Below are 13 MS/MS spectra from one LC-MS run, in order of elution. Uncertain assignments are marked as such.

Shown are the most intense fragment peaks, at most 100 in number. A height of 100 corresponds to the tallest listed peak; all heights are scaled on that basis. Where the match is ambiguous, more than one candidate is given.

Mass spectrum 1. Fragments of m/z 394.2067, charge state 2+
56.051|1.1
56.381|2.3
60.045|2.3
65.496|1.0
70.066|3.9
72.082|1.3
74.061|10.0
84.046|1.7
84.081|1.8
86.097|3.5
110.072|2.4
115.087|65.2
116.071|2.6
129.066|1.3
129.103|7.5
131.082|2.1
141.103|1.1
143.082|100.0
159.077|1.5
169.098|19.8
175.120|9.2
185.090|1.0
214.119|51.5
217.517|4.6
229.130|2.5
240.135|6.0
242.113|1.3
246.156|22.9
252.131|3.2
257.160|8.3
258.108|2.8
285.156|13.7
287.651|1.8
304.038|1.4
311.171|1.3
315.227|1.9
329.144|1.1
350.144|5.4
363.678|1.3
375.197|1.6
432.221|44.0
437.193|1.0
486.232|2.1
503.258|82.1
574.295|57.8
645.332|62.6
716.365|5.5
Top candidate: AAAAAGEAR (prob. 99%)
Matched intensity: 86% | Organism: Homo sapiens | Observed mass: 786.399 Da
Interpreted peaks: Imm-E-H2O (84.046), a2+ (115.087), internal AG (129.066), b2+ (143.082), y1+ (175.120), b3+ (214.119), y2-NH3+ (229.130), y2+ (246.156), y5++ (252.131), a4+ (257.160), internal AGE (258.108), b4+ (285.156), y6++ (287.651), internal AAGE (329.144), y3+ (375.197), y4+ (432.221), y5-NH3+ (486.232), y5+ (503.258), y6+ (574.295), y7+ (645.332), y8+ (716.365)

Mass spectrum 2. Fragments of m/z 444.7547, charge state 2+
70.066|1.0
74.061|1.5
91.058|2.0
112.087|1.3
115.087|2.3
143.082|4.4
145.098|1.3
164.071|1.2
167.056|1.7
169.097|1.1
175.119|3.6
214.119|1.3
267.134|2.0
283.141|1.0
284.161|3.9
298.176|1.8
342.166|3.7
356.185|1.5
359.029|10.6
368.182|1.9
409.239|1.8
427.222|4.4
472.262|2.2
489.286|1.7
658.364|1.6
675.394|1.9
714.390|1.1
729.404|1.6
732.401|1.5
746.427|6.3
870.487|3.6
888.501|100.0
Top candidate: AAASVASRR (prob. 90%)
Matched intensity: 75% | Organism: Homo sapiens | Observed mass: 887.495 Da
Interpreted peaks: Imm-R-NH3 (112.087), a2+ (115.087), b2+ (143.082), y1+ (175.119), b3+ (214.119), b4-H2O+ (283.141), y8++ (409.239), y4-NH3+ (472.262), y4+ (489.286), y6-NH3+ (658.364), y6+ (675.394), b8+ (714.390), y7-NH3+ (729.404), y7+ (746.427), precursor+ (888.501)

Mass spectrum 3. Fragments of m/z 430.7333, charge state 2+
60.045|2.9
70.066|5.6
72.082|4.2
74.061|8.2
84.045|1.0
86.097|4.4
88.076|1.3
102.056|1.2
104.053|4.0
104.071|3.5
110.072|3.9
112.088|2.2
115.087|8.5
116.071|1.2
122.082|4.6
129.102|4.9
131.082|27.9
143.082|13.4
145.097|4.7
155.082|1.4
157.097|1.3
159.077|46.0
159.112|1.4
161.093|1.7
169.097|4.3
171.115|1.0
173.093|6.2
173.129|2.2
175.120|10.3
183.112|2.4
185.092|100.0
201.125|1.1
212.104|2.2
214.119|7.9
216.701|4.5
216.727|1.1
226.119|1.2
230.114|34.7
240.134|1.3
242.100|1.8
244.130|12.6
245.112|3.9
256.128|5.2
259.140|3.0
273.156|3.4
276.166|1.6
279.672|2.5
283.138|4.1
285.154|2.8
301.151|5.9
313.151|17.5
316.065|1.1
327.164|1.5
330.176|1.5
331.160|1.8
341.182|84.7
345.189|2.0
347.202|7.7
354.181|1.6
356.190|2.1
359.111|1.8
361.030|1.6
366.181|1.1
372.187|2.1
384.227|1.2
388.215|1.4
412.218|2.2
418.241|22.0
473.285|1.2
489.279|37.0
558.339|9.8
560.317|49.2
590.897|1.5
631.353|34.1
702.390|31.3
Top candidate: GTAAAKGER (prob. 60%)
Observed mass: 859.452 Da
Interpreted peaks: Imm-T (74.061), Imm-E-H2O (84.045), Imm-E (102.056), Imm-R-NH3 (112.088), internal AA-CO (115.087), a2+ (131.082), internal AA (143.082), internal TA-CO (145.097), internal TA-H2O (155.082), b2+ (159.077), internal TA (173.093), y1+ (175.120), b3-H2O+ (212.104), internal AAA (214.119), internal TAA-H2O (226.119), b3+ (230.114), internal TAA (244.130), a4+ (273.156), b4-H2O+ (283.138), b4+ (301.151), b5-H2O+ (354.181), b5+ (372.187), y4+ (489.279), y5+ (560.317), y6+ (631.353), y7+ (702.390)

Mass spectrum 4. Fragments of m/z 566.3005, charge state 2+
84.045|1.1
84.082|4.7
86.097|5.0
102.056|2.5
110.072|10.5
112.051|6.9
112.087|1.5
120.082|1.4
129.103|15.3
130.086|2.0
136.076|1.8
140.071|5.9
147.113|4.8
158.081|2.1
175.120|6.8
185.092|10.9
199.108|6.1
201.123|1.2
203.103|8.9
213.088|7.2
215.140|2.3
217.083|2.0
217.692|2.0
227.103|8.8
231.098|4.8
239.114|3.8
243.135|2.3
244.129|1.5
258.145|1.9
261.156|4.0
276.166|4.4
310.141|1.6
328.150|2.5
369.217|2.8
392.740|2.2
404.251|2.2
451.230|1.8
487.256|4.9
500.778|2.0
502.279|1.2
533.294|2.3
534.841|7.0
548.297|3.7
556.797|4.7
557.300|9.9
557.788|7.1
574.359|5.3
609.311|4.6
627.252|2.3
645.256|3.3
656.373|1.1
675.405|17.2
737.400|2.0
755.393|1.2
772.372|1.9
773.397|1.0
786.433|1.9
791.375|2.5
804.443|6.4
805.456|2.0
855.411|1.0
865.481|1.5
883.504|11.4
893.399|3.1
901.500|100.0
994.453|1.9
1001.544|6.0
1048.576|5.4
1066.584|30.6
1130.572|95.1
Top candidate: ETPETGLKEK (prob. 95%)
Matched intensity: 42% | Organism: Homo sapiens | Observed mass: 1130.586 Da
Interpreted peaks: Imm-E-H2O (84.045), Imm-K-NH3 (84.082), Imm-L/I (86.097), a1+ (102.056), y1-H2O+ (129.103), y1-NH3+ (130.086), y1+ (147.113), a2+ (203.103), b2-H2O+ (213.088), b2+ (231.098), y2-H2O+ (258.145), b3-H2O+ (310.141), b3+ (328.150), y3+ (404.251), precursor-H2O++ (557.300), precursor-NH3++ (557.788), y5+ (574.359), y6+ (675.405), y7-H2O+ (786.433), y7+ (804.443), y8+ (901.500)

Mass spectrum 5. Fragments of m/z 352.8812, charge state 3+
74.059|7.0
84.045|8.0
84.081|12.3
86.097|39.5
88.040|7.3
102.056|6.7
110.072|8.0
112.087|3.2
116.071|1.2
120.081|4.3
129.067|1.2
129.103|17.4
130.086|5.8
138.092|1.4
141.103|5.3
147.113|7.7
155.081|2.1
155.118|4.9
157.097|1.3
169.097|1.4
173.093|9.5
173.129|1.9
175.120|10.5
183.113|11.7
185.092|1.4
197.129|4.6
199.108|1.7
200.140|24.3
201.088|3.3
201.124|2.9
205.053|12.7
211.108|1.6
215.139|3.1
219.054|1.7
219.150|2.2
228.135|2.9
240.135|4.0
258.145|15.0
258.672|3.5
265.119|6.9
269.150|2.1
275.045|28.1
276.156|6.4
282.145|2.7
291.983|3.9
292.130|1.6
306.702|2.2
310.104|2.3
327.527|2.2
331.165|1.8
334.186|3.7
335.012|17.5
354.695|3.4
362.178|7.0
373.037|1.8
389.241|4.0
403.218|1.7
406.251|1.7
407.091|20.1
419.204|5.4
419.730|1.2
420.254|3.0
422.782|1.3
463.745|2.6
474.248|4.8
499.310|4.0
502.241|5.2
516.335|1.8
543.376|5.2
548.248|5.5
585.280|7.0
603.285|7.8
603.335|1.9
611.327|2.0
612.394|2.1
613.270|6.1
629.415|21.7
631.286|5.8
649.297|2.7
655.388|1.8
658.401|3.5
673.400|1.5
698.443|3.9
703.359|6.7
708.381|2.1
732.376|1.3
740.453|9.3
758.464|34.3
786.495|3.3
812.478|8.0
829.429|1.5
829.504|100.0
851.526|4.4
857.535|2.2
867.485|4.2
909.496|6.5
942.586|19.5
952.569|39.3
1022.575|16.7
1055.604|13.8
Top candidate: NLAEIGKRR (prob. 95%)
Matched intensity: 42% | Organism: Homo sapiens | Observed mass: 1055.622 Da
Interpreted peaks: Imm-E-H2O (84.045), Imm-K-NH3 (84.081), Imm-L/I (86.097), Imm-E (102.056), Imm-R-NH3 (112.087), y1+ (175.120), a2+ (200.140), b2-NH3+ (211.108), b2+ (228.135), y4++ (258.672), b3-NH3+ (282.145), y5-NH3++ (306.702), y7-H2O++ (406.251), y4-NH3+ (499.310), y4+ (516.335), y5-NH3+ (612.394), y5+ (629.415), y6-H2O+ (740.453), y6+ (758.464), y7-NH3+ (812.478), y7+ (829.504), y8+ (942.586)

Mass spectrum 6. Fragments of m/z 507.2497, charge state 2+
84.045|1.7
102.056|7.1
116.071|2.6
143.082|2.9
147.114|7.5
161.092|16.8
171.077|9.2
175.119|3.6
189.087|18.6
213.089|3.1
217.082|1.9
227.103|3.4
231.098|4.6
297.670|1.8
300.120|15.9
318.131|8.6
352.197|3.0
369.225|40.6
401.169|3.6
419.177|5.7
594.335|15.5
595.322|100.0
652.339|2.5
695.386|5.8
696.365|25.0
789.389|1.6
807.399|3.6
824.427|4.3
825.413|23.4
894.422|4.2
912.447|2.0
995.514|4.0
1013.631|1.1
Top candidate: no confident match
Observed mass: 1012.485 Da

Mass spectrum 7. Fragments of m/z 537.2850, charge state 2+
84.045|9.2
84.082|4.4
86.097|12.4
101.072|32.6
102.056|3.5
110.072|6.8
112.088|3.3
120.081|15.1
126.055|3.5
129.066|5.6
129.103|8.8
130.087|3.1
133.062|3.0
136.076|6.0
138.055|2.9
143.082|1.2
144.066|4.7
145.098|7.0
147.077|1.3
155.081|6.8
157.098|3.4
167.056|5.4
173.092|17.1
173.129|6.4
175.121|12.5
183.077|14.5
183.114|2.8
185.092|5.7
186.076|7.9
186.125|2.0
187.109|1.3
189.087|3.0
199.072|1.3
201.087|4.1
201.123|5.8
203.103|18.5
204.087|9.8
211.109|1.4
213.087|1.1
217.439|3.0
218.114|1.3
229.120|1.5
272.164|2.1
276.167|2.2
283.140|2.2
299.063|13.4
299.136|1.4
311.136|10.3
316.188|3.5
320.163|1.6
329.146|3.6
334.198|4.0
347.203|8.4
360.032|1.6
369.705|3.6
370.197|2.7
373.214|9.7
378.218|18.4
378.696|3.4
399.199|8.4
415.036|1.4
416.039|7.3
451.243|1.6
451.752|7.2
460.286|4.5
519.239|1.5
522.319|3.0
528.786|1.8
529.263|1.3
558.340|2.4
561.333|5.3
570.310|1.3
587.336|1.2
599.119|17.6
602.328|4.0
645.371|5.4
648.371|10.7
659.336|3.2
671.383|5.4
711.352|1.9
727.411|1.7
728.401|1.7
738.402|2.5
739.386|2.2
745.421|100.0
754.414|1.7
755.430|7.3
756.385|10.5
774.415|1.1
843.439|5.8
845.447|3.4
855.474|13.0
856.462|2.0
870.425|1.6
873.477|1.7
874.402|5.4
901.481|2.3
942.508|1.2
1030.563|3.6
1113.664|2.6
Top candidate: not identified
Observed mass: 1072.555 Da

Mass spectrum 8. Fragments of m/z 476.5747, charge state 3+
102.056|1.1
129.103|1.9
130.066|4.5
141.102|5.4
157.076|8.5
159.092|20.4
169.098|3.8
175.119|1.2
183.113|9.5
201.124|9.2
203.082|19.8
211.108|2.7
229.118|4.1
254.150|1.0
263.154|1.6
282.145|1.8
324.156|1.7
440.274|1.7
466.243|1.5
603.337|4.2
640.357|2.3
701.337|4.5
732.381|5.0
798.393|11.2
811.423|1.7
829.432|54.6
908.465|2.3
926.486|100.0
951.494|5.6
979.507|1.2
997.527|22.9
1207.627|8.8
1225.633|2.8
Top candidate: not identified
Observed mass: 1426.702 Da

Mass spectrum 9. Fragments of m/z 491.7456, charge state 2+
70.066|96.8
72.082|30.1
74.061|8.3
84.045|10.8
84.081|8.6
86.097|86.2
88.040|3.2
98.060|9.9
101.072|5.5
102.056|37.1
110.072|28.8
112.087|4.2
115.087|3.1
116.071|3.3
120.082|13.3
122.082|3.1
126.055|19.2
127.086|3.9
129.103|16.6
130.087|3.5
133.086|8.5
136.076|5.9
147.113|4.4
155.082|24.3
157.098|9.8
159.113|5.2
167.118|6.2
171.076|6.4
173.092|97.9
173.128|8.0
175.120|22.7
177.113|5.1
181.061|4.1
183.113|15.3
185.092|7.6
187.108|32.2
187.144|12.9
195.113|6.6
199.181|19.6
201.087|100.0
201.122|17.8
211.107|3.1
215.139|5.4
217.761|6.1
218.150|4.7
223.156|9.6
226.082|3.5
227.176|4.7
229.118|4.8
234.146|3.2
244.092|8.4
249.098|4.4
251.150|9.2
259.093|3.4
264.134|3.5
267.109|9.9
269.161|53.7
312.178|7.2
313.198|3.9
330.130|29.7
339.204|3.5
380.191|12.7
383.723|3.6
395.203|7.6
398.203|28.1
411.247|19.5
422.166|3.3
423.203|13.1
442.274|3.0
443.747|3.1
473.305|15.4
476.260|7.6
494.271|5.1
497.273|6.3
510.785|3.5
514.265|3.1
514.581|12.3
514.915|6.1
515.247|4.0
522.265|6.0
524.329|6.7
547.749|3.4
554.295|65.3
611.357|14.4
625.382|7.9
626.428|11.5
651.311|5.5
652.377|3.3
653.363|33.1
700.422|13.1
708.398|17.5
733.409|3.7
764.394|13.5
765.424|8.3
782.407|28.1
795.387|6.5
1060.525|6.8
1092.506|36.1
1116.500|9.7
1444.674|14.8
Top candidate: AEEVGVEHL (prob. 95%)
Matched intensity: 50% | Organism: Homo sapiens | Observed mass: 981.477 Da
Interpreted peaks: Imm-V (72.082), Imm-E-H2O (84.045), Imm-L/I (86.097), Imm-E (102.056), Imm-H (110.072), internal VG-CO (129.103), internal VG (157.098), a2+ (173.092), b2+ (201.087), internal EV-CO (201.122), internal EV-H2O (211.107), internal EV (229.118), internal EH-H2O (249.098), y2-H2O+ (251.150), internal EE (259.093), internal EH (267.109), y2+ (269.161), b3+ (330.130), y3-H2O+ (380.191), y3+ (398.203), y4+ (497.273), y5+ (554.295), y6+ (653.363), y7-H2O+ (764.394), y7+ (782.407)

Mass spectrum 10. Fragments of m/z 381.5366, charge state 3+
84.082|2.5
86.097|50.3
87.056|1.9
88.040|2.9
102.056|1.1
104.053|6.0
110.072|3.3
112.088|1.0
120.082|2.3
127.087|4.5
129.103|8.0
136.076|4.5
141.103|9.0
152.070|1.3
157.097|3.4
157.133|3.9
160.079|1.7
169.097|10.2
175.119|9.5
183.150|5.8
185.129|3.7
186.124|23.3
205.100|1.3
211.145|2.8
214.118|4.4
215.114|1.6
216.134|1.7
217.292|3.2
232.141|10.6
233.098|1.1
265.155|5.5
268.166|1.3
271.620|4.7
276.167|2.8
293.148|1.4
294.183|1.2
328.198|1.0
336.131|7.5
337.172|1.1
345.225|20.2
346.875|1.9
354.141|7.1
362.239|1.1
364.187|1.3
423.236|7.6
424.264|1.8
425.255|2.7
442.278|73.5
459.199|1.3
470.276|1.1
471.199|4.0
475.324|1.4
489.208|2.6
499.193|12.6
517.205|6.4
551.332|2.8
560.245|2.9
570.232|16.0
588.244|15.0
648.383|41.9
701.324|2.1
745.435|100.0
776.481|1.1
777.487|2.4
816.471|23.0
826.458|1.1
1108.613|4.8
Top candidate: ESHYALPLGR (prob. 99%)
Matched intensity: 47% | Organism: Homo sapiens | Observed mass: 1141.588 Da
Interpreted peaks: Imm-L/I (86.097), a1+ (102.056), Imm-H (110.072), Imm-R-NH3 (112.088), Imm-Y (136.076), internal AL-CO (157.133), y1+ (175.119), internal LP-CO (183.150), internal AL (185.129), internal LP (211.145), y2-NH3+ (215.114), y2+ (232.141), internal PLG (268.166), y3-NH3+ (328.198), b3-H2O+ (336.131), y3+ (345.225), b3+ (354.141), y4-H2O+ (424.264), y4-NH3+ (425.255), y4+ (442.278), internal SHYA (459.199), a4+ (489.208), b4-H2O+ (499.193), b4+ (517.205), a5+ (560.245), b5-H2O+ (570.232), b5+ (588.244), b6+ (701.324)
Another precursor seems to contribute: NVIAPPKFTR/3 at m/z 381.56, with b2+ (214.118), y2+ (276.167), y3+ (423.236), y4+ (551.332), y5+ (648.383), y6+ (745.435), y7+ (816.471)

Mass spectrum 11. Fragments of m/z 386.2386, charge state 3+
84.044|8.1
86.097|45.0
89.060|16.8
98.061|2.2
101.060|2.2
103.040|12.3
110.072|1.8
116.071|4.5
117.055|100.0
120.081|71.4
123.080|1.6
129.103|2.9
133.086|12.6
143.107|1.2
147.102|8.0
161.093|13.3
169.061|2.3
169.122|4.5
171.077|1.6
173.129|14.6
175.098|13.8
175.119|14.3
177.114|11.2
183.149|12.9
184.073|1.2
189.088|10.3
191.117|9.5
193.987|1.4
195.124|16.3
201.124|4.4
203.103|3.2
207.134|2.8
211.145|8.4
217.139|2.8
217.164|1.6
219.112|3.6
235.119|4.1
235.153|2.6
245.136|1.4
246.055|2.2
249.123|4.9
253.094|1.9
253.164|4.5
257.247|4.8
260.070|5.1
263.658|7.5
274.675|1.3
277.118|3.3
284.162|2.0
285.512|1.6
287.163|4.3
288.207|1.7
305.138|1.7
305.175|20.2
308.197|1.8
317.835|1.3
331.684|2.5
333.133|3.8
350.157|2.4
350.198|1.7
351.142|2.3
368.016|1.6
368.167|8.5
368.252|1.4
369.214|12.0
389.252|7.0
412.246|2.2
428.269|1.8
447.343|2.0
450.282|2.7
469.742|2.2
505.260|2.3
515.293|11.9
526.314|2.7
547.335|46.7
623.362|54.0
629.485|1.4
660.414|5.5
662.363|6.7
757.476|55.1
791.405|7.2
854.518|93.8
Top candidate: unknown
Observed mass: 1155.694 Da

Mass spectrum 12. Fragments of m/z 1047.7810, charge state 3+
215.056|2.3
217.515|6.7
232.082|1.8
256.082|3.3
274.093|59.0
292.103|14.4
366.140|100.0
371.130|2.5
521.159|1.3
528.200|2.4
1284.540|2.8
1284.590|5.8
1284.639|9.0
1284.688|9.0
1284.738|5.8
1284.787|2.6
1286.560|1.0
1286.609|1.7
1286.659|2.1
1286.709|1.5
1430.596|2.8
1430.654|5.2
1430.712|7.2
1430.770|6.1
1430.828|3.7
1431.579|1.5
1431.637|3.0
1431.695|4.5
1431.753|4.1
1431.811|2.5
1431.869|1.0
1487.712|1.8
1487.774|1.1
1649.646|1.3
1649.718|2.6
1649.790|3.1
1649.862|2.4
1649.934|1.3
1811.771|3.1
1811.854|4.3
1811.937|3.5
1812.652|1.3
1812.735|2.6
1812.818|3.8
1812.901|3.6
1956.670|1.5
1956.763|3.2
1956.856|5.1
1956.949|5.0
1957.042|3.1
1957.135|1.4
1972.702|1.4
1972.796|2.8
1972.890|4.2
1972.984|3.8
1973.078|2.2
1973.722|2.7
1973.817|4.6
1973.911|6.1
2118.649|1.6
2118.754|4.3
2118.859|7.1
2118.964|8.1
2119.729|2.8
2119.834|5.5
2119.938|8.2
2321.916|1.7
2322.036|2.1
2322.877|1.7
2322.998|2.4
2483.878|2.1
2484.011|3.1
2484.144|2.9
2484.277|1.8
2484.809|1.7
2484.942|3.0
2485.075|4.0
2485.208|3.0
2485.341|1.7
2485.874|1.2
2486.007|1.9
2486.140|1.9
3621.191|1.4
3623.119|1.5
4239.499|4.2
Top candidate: unassigned
Observed mass: 3140.321 Da

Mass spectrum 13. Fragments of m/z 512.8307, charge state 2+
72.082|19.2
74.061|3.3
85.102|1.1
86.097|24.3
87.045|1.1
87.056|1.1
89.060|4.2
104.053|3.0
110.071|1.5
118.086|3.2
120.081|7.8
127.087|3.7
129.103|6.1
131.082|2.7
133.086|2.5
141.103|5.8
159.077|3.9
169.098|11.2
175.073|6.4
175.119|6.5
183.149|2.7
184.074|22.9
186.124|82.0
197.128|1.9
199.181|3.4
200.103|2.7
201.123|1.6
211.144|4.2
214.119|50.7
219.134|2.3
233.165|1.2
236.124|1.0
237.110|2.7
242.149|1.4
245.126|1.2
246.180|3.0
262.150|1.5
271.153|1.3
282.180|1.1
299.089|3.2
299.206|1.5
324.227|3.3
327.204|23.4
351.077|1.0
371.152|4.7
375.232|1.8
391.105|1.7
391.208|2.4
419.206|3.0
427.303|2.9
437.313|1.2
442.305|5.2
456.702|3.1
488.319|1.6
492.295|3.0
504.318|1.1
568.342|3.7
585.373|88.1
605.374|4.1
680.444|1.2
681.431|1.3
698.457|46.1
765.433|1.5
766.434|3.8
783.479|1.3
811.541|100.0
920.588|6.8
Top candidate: NVILPLISR (prob. 98%)
Matched intensity: 75% | Organism: Homo sapiens | Observed mass: 1023.647 Da
Interpreted peaks: Imm-V (72.082), Imm-L/I (86.097), a1+ (87.056), y1+ (175.119), internal LP-CO (183.149), a2+ (186.124), internal IS (201.123), internal LP (211.144), b2+ (214.119), y2-NH3+ (245.126), y2+ (262.150), a3+ (299.206), internal ILP (324.227), b3+ (327.204), y3+ (375.232), internal ILPL (437.313), y4+ (488.319), precursor-NH3++ (504.318), y5-NH3+ (568.342), y5+ (585.373), y6-H2O+ (680.444), y6-NH3+ (681.431), y6+ (698.457), y7+ (811.541)

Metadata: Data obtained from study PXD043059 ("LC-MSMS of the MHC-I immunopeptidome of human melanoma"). Taxonomy: Homo sapiens. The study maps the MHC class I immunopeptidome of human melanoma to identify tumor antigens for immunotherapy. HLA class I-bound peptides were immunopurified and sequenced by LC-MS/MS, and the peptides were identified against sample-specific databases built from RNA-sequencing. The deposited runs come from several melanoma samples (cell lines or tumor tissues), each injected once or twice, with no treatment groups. Experimental condition: extract: MHC class I immunoprecipitated peptides. Protease treatment was omitted before the peptides were measured. Spectra were acquired on orbitrap.